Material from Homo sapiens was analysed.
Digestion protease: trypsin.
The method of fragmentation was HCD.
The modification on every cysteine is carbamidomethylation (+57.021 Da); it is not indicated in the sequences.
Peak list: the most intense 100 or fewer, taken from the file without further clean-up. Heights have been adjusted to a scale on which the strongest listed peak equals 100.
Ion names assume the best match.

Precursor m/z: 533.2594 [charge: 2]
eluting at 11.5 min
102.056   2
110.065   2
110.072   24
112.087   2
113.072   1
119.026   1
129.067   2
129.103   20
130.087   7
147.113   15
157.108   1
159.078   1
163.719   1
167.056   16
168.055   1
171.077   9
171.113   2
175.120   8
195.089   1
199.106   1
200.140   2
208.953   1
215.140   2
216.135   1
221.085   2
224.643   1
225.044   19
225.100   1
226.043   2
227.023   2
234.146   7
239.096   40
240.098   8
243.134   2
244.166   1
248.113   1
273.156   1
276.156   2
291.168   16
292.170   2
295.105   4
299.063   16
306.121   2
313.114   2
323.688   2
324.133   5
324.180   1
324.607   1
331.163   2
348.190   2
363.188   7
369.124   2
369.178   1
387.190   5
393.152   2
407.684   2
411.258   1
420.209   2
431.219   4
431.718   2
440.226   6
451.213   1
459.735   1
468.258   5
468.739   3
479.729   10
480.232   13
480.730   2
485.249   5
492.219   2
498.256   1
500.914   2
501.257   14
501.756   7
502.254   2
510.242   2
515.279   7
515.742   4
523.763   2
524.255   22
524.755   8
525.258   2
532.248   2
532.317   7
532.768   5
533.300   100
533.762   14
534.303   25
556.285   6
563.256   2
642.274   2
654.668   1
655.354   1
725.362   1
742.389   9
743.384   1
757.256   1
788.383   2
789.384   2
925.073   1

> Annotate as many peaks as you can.
- imm(H), 110.07
- prec-H2O²⁺, 524.26
- y1-H2O, 129.10
- y1, 147.11
- y7, 742.39
- prec-H2O²⁺ isotope, 524.76
- y1-NH3, 130.09
- y2, 234.15
- y7-NH3²⁺, 363.19
- y8²⁺, 440.23
- y5, 556.29
- b3, 324.13
- y4, 485.25
- y8-H2O²⁺, 431.22
- y9²⁺, 468.74
- prec-H2O²⁺ 2nd isotope, 525.26
- a1, 102.06
- y3, 348.19
- b3-H2O, 306.12
- b8-H2O²⁺, 407.68
- y3-NH3, 331.16
- b5-H2O, 492.22
- b4-H2O, 393.15
- y8-H2O²⁺ isotope, 431.72
- b6-H2O, 563.26
- y6, 655.35
- y2-H2O, 216.14
- y7-NH3, 725.36
- y9-H2O²⁺, 459.74
- a2, 159.08

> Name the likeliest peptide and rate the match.
EGHSVAHNSK (almost certain)